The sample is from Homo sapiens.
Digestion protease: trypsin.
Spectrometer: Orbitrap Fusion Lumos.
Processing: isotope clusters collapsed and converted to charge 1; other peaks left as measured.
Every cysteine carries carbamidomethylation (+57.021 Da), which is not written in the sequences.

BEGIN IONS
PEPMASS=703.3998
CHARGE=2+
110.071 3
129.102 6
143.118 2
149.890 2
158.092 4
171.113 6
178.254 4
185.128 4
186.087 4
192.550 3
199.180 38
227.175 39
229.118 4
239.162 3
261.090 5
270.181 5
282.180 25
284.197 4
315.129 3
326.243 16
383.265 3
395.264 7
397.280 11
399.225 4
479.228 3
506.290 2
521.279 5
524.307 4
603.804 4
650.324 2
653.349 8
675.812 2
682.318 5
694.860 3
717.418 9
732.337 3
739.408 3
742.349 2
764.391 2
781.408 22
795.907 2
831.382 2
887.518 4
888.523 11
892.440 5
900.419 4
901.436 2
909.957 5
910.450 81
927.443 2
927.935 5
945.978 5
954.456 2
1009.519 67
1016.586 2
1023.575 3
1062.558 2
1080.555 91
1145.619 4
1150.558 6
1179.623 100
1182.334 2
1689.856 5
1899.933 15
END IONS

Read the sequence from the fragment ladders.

Precursor: m/z 703.3998; charge: 2+; neutral mass: 1404.785 Da.

y series, read from the C-terminus, beginning at water plus a proton (19.018):
y1 185.128: +166.110 = R(+10.01)
y2 282.180: +97.052 = P
y3 395.264: +113.084 = L/I
y4 524.307: +129.043 = E
y5 653.349: +129.042 = E
y6 781.408: +128.059 = Q
y7 910.450: +129.042 = E
y8 1009.519: +99.069 = V
y9 1080.555: +71.036 = A
y10 1179.623: +99.068 = V
Taking the last y ion from MH+ leaves 226.17 = a gap consistent with L/I + L/I

Take a proton (1.007) as the start and read the b series from the N-terminus:
b2 227.175: +226.168 = a gap consistent with L/I + L/I
b3 326.243: +99.068 = V
b4 397.280: +71.037 = A

Result: <226.168>VAVEQEELPR[+10.0083], incomplete where a mass is shown. Each L may be isoleucine.

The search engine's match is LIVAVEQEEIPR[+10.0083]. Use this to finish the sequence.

226.168 Da is LI, whose residues add up to 226.168.
Calculated mass 1404.785 Da; observed 1404.785 Da.

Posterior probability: 99%
Marked peaks: 185.128 [y1], 282.180 [y2], 395.264 [y3], 524.307 [y4], 653.349 [y5], 781.408 [y6], 910.450 [y7], 1009.519 [y8], 1080.555 [y9], 1179.623 [y10], 227.175 [b2], 326.243 [b3], 397.280 [b4], 506.290 [y4-H2O], 892.440 [y7-H2O], 199.180 [a2], 143.118 [internal-VA-CO], 171.113 [internal-VA], 229.118 [internal-VE], 270.181 [internal-VAV], 284.197 [internal-IVA], 383.265 [internal-IVAV], 399.225 [internal-VAVE]